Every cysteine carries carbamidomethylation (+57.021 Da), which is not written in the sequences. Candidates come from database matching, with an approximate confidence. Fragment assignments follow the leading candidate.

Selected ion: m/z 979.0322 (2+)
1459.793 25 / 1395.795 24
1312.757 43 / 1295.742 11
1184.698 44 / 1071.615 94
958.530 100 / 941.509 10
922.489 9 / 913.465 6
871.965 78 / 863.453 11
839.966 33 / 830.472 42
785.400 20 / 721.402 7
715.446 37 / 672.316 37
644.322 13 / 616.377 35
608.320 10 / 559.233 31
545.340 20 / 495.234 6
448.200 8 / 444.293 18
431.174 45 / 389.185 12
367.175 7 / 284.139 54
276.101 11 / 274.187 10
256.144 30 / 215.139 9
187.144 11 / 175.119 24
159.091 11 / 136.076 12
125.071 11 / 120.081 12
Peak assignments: [(159.091, "imm W"), (175.119, "y1"), (187.144, "a2"), (215.139, "b2"), (256.144, "int PW-CO"), (274.187, "y2"), (276.101, "int M[Oxidation]Q"), (284.139, "int PW"), (389.185, "int M[Oxidation]QL"), (431.174, "int PWM[Oxidation]"), (444.293, "y4"), (545.340, "y5"), (559.233, "int PWM[Oxidation]Q"), (616.377, "y6"), (672.316, "int PWM[Oxidation]QL"), (715.446, "y7"), (785.400, "int PWM[Oxidation]QLI"), (830.472, "y8"), (839.966, "y15-CH4SO^2"), (863.453, "y15-NH3^2"), (871.965, "y15^2"), (922.489, "y16^2"), (941.509, "y9-NH3"), (958.530, "y9"), (1071.615, "y10"), (1184.698, "y11"), (1295.742, "y12-NH3"), (1312.757, "y12"), (1395.795, "y13-CH4SO"), (1459.793, "y13")]
Candidates: {"ITPWM[Oxidation]QLIQDVATGLVR": "very high"}
Calculated mass: 1956.0503 Da
Mass error: -0.2 ppm
Share of listed intensity explained: 91%
Backbone bonds with an ion: 14 of 16
Species: Aedes aegypti
Observed mass: 1956.050 Da
Order not shown by the fragments: P3-W4, G14-L15

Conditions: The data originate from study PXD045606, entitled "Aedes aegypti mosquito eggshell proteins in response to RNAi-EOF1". Sampled organism(s): Aedes aegypti aegypti. The digestion used trypsin. These spectra were measured on Q Exactive Plus.